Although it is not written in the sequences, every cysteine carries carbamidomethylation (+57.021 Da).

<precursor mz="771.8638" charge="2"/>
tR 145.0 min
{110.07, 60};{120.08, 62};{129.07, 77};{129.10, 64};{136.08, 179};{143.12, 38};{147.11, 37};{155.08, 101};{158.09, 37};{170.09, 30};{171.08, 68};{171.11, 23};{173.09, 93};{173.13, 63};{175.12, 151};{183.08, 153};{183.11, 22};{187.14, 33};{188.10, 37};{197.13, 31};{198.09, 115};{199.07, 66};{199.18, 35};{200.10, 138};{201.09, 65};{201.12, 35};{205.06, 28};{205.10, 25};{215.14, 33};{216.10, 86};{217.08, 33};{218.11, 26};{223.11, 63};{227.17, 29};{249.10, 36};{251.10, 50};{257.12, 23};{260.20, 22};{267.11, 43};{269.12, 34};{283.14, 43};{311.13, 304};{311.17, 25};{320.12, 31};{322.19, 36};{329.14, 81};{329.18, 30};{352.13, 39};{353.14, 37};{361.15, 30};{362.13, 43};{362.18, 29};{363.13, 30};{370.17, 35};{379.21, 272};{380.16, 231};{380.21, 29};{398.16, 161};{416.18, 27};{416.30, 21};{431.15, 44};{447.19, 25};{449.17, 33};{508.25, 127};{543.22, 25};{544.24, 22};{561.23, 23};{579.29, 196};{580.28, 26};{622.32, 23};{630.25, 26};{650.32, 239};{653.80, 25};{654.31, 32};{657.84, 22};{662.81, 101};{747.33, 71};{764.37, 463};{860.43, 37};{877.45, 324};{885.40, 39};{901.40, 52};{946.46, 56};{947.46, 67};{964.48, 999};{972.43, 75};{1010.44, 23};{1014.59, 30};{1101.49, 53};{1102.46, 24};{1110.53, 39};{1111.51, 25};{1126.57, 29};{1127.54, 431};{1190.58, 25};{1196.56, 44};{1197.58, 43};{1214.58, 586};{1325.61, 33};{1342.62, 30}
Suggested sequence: EAQSYSLNAAEGFR
Confidence: almost certain
Mods: none
Elemental formula: C66H99N19O24
Calculated monoisotopic mass: 1541.7110 Da
Error: +1.3 ppm
Bond coverage: 12 of 13
Protein: Glutamate receptor (si:ch211-251b21.1, B8JLR6)
Location: 288-301
Precursor neutral mass: 1541.713 Da
Residues whose order the peaks leave open: E1-A2
Ions assigned: {"y1": 175.12, "y2": 322.19, "y3": 379.21, "y4": 508.25, "y5": 579.29, "y6": 650.32, "y7": 764.37, "y8": 877.45, "y9": 964.48, "y10": 1127.54, "y11": 1214.58, "b2": 201.09, "b3": 329.14, "b4": 416.18, "y1-NH3": 158.09, "y3-NH3": 362.18, "y7-NH3": 747.33, "y8-NH3": 860.43, "y9-H2O": 946.46, "y9-NH3": 947.46, "y10-NH3": 1110.53, "y11-H2O": 1196.56, "y12-NH3": 1325.61, "y12-H2O^2+": 662.81, "b2-H2O": 183.08, "b3-H2O": 311.13, "b4-H2O": 398.16, "b5-H2O": 561.23, "a2": 173.09, "int SL-CO": 173.13, "int SL-H2O": 183.11, "int QS-CO": 188.10, "int QS-H2O": 198.09, "int AQ": 200.10, "int SL": 201.12, "int GF": 205.10, "int QS": 216.10, "int SY-CO": 223.11, "int SY": 251.10, "int NAA": 257.12, "imm(F)": 120.08, "imm(Y)": 136.08}

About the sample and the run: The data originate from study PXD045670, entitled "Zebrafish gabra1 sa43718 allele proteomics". The sample was sourced from Danio rerio. Proteomics of whole brain homogenates from zebrafish larvae carrying the gabra1 sa43718 nonsense allele compared with wildtype siblings. Pools of nine brains per genotype with two biological replicates were analysed to find proteins with abnormal expression after loss of gabra1 function. Experimental condition: material: whole brain homogenate. Proteins were subjected to digestion with trypsin. Acquisition instrument: Q Exactive.